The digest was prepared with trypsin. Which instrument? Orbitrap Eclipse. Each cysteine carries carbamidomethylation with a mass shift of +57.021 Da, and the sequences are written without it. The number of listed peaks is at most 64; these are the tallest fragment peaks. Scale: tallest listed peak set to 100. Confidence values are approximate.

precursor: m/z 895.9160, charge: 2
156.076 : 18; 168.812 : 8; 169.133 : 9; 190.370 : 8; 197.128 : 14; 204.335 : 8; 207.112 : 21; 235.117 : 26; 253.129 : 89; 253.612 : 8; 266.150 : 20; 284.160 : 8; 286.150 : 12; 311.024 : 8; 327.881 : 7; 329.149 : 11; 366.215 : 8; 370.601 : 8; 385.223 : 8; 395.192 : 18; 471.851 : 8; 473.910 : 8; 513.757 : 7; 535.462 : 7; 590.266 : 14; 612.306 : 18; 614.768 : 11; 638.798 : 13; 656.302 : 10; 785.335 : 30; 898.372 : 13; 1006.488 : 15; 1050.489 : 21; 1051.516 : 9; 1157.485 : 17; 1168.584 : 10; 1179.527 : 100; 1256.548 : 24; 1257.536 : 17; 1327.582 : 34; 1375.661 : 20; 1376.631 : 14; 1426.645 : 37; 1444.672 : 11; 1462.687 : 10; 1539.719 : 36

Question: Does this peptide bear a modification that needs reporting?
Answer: No, nothing to report.

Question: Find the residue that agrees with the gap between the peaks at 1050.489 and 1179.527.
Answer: The distance between the peaks is 129.038, which fits the residue mass of glutamate (E), 129.043.

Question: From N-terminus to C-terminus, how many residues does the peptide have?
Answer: 16 amino acid residues.

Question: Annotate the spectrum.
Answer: 266.150 int(PPA), 284.160 int(PVS), 286.150 b2, 329.149 y2, 395.192 int(EPPA), 590.266 b11^2, 612.306 y5, 638.798 b12^2, 656.302 b6, 785.335 b7, 1006.488 y9, 1050.489 b10, 1179.527 b11, 1375.661 b13, 1444.672 b14-H2O, 1462.687 b14

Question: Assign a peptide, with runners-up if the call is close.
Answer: ERPGSEEPPAEPVSFY
How sure: 0.99
Close rivals: n/a

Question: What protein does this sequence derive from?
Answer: Aminopeptidase B (RNPEP, Q9H4A4), residues 96 to 111.

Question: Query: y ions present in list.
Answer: y2, y5 and y9.

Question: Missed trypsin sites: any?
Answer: No.